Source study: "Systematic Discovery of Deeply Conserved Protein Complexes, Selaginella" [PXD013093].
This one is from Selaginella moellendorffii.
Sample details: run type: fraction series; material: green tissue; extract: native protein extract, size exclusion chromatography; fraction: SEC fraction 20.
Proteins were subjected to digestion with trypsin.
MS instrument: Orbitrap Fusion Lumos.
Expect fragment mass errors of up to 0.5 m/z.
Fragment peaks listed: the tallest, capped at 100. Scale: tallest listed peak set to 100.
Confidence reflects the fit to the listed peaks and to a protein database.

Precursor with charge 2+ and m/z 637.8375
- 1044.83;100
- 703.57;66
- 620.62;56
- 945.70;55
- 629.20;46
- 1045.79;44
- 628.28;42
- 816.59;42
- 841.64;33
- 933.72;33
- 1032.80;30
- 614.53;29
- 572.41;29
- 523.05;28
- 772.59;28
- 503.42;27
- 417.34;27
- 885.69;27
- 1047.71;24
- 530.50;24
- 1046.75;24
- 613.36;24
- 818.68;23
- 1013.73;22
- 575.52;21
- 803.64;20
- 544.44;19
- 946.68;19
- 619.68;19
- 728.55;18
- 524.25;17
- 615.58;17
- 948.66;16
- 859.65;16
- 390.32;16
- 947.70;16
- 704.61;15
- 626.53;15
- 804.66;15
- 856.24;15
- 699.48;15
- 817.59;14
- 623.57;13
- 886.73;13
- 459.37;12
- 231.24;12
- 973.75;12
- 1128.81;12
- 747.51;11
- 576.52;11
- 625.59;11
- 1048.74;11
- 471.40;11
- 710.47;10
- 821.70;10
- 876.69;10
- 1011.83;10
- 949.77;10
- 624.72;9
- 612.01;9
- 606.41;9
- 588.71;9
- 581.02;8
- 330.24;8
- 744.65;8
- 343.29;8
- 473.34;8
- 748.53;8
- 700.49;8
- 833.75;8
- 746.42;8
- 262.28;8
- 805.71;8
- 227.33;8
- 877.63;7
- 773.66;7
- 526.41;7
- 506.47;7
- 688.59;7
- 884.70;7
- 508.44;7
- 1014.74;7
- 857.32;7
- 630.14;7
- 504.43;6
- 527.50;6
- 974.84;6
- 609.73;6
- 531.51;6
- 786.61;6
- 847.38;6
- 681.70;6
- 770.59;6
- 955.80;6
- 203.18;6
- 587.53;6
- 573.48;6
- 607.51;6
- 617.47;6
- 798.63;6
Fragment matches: y2 +DK 262.28, y3 +Q 390.32, y4 +L 503.42, y6 +AE 703.57, y7 +L 816.59, y8 +E 945.70, y9 +V 1044.83, y9^2 523.05, y10^2 +M 588.71, b2 +VM 231.24, b3 +V 330.24, b4 +E 459.37, b5 +L 572.41, b7 +AE 772.59, b8 +L 885.69, b9 +Q 1013.73, b10 +D 1128.81, y5-H2O 614.53, y7-H2O 798.63, b6-H2O 625.59, p-H2O^2 629.20, y4 iso1 504.43, b5 iso1 573.48, y6 iso1 704.61, b7 iso1 773.66, y7 iso1 817.59, b8 iso1 886.73, y8 iso1 946.68, b9 iso1 1014.74, y9 iso1 1045.79
Peptide call: VMVELAELQDK
How sure: firm
Chemical formula: C55H95N13O19S
Calculated mass: 1273.6588 Da
Error: +1.3 ppm
Bonds covered: 9 of 10
Residues whose order the peaks leave open: A6-E7